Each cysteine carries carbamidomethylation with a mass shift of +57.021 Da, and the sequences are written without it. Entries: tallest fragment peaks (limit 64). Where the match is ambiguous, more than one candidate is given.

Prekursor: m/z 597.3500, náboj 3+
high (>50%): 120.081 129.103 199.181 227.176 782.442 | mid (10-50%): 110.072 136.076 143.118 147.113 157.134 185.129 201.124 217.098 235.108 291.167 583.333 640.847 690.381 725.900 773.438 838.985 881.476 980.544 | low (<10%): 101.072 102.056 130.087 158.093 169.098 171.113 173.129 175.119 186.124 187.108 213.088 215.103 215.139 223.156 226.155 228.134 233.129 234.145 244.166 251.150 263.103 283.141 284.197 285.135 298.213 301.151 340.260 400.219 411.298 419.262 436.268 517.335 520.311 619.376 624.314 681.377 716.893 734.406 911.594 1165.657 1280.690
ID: ILLAVN(+0.98)GKVFDVTKGSK (99%)
Modified residues: deamidation on N6 | Elemental formula: C82H140N20O24 | Mass error: -3.8 ppm | From protein: Membrane-associated progesterone receptor component 2 (PGRMC2, O15173) | Residues: 119-135 | Protein's organism: Homo sapiens | Observed mass: 1789.028 Da
Interpreted peaks: 120.081 is immonium F, 129.103 is y1-H2O+, 130.087 is y1-NH3+, 143.118 is internal-AV-CO, 147.113 is y1+, 157.134 is internal-LA-CO, 171.113 is internal-AV, 173.129 is internal-VT-CO, 185.129 is internal-LA, 186.124 is internal-GK, 187.108 is internal-VN(+0.98)-CO, 199.181 is a2+, 201.124 is internal-VT, 215.103 is internal-VN(+0.98), 227.176 is b2+, 234.145 is y2+, 235.108 is internal-FD-CO, 263.103 is internal-FD, 284.197 is internal-LAV, 291.167 is y3+, 298.213 is internal-LLA, 301.151 is internal-N(+0.98)GK, 340.260 is b3+, 400.219 is internal-VN(+0.98)GK, 411.298 is b4+, 419.262 is y4+, 520.311 is y5+, 583.333 is y11++, 619.376 is y6+, 640.847 is y12++, 681.377 is y13-H2O++, 690.381 is y13++, 716.893 is y14-H2O++, 725.900 is y14++, 734.406 is y7+, 773.438 is y15-H2O++, 782.442 is y15++, 838.985 is y16++, 881.476 is y8+, 980.544 is y9+, 1165.657 is y11+, 1280.690 is y12+

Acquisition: Sample species: Homo sapiens. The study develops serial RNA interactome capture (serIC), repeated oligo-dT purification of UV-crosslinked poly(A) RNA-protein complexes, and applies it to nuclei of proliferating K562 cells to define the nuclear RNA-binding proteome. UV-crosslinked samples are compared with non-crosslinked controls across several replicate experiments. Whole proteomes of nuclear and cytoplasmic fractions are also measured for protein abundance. Sample details: strain: K562; material: cytoplasmic fraction; extract: total protein; method: nanoLC-MS/MS Q Exactive Plus, data-dependent. Protease used: trypsin. Fragmentation type: HCD.